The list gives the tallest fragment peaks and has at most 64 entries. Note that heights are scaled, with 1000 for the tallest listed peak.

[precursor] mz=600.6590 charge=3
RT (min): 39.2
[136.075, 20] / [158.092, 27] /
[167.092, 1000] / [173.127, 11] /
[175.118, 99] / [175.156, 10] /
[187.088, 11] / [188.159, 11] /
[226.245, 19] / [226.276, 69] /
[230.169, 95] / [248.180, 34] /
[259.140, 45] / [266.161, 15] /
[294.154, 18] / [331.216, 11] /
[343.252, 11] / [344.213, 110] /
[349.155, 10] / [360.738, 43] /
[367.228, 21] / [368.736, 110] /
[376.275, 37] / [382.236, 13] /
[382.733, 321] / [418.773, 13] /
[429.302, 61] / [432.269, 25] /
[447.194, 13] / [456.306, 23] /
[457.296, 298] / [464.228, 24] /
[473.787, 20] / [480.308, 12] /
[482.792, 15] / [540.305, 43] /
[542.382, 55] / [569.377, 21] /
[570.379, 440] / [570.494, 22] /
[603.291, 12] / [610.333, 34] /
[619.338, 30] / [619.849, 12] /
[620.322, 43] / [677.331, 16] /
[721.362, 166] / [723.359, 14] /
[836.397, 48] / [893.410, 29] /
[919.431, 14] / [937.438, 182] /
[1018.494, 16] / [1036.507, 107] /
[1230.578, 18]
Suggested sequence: (tmt)-NLLH(cam)VTDTGVGMTR, probability 90%
Mods: a TMT 6/10/11-plex tag on the N-terminus and carbamidomethylation on H4; Elemental formula: C73[13C]4H131N22[15N]O24S; Mass error: -0.6 ppm; Explained intensity: 60%; Protein match: Endoplasmin (HSP90B1, P14625); Protein's organism: Homo sapiens; Order taken from the database: G11-T13
Labelled peaks: 158.09 is y1-NH3; 175.12 is y1; 230.17 is cleaved tag; 259.14 is y2-NH3; 266.16 is int(H(cam)V-CO); 294.15 is int(H(cam)V); 344.21 is b1; 382.73 is b4²⁺; 429.30 is a2; 432.27 is b5²⁺; 457.30 is b2; 464.23 is y4; 473.79 is b6-H2O²⁺; 482.79 is b6²⁺; 540.31 is b7²⁺; 542.38 is a3; 570.38 is b3; 603.29 is y6-NH3; 610.33 is b9-H2O²⁺; 619.34 is b9²⁺; 620.32 is y6; 721.36 is y7; 836.40 is y8; 919.43 is y9-H2O; 937.44 is y9; 1018.49 is y10-H2O; 1036.51 is y10; 1230.58 is y11

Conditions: This sample is of Homo sapiens origin. Protease used: trypsin. Mass spectrometer: Orbitrap Fusion. Fragmentation method: HCD.